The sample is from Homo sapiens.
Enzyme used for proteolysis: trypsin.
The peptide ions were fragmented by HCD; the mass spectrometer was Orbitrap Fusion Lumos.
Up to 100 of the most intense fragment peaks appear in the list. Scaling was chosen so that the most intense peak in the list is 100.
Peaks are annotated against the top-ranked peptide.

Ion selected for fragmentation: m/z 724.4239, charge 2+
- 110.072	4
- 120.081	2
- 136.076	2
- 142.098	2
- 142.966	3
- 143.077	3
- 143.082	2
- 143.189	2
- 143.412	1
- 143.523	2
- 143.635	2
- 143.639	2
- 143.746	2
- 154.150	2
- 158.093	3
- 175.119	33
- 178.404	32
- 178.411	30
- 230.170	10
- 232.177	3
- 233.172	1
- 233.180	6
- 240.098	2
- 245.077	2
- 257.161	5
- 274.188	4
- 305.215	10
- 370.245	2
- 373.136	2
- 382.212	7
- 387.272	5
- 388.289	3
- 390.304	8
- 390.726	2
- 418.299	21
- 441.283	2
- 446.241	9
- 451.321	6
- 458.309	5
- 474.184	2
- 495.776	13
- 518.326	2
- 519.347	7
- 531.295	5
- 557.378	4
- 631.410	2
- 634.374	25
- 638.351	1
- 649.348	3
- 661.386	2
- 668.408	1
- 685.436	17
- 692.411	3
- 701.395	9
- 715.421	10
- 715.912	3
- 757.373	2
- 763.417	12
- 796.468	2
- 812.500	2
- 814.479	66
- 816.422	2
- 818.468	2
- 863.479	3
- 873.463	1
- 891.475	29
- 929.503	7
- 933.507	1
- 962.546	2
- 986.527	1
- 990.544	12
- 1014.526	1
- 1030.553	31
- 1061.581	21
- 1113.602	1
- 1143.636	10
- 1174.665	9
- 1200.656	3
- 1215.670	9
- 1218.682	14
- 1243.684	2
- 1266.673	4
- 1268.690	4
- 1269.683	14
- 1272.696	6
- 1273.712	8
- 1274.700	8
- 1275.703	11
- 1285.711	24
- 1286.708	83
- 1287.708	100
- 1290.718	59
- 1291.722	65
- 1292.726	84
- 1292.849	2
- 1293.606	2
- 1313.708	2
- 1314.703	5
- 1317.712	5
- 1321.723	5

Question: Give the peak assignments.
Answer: 814.479 (y7), 175.119 (y1), 1030.553 (y9), 891.475 (b5), 634.374 (b3), 1061.581 (b7), 418.299 (b1), 685.436 (y6), 763.417 (b4), 990.544 (b6), 715.421 (precursor-H2O++), 305.215 (whole tag), 1174.665 (b8), 390.304 (a1), 929.503 (y8), 519.347 (b2), 257.161 (y2-NH3), 387.272 (y3), 458.309 (y4), 557.378 (y5), 274.188 (y2), 863.479 (a5), 158.093 (y1-NH3), 715.912 (precursor-NH3++), 441.283 (y4-NH3), 373.136 (internal-DEQ), 796.468 (y7-H2O), 370.245 (y3-NH3), 474.184 (internal-TDEQ), 962.546 (a6), 873.463 (b5-H2O), 668.408 (y6-NH3)

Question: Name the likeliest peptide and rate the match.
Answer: [TMTpro]-LTDEQVALVR
Confidence: 99%